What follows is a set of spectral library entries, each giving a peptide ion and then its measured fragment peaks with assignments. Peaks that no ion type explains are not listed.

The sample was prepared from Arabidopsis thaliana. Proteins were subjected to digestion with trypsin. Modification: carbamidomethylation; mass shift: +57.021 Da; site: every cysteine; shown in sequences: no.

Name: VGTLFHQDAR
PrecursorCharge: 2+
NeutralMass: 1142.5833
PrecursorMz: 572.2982
mz: [84.045,86.097,101.071,110.071,120.081,129.102,157.097,175.119,187.071,187.143,215.138,240.134,246.156,257.138,258.145,285.133,353.217,387.187,443.730,489.240,494.250,522.763,563.293,626.299,655.353,773.367,898.435]
intensity: [8,67,6,73,9,41,8,37,11,10,9,12,100,13,30,22,10,10,6,15,8,15,12,45,10,56,7]
annotation: ["imm(Q-NH3)","imm(L/I)","imm(Q)","imm(H)","imm(F)","a2+","b2+","y1+","int(DA)","int(TL-CO)","int(TL)","b3-H2O+","y2+","int(FH-CO)","b3+","int(FH)","b4-H2O+","y6++","y7++","y4+","y8++","y9++","p-H2O++","y5+","b6+","y6+","b8+"]
Chance of being right: 0.99

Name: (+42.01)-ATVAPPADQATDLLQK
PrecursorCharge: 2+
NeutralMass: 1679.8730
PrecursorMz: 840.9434
mz: [129.102,130.086,141.101,147.112,169.097,173.128,187.107,197.091,201.123,215.102,217.081,242.150,257.159,258.143,266.149,268.165,275.170,286.175,296.159,314.170,369.212,381.176,385.208,388.255,501.338,509.230,580.269,600.316,640.328,648.841,717.408,788.455,916.505,1031.531,1102.575,1199.626,1278.672,1279.638,1296.676,1367.709]
intensity: [9,4,4,10,5,6,6,11,7,29,4,3,3,4,4,15,4,16,52,82,5,9,16,5,6,3,3,8,4,87,3,7,7,4,4,20,7,3,100,10]
annotation: ["y1-H2O+","y1-NH3+","int(AP-CO)","y1+","int(AP)","int(TV-CO)","a2+","b2-H2O+","int(TV)","b2+","int(TD)","int(LQ)","y2-H2O+","y2-NH3+","int(APP)","int(VAP)","y2+","a3+","b3-H2O+","b3+","int(TVAP)","int(PPAD)","b4+","y3+","y4+","int(PPADQ)","int(PPADQA)","y11++","y12-NH3++","y12++","y6+","y7+","y8+","y9+","y10+","y11+","y12-H2O+","y12-NH3+","y12+","y13+"]
Chance of being right: 0.99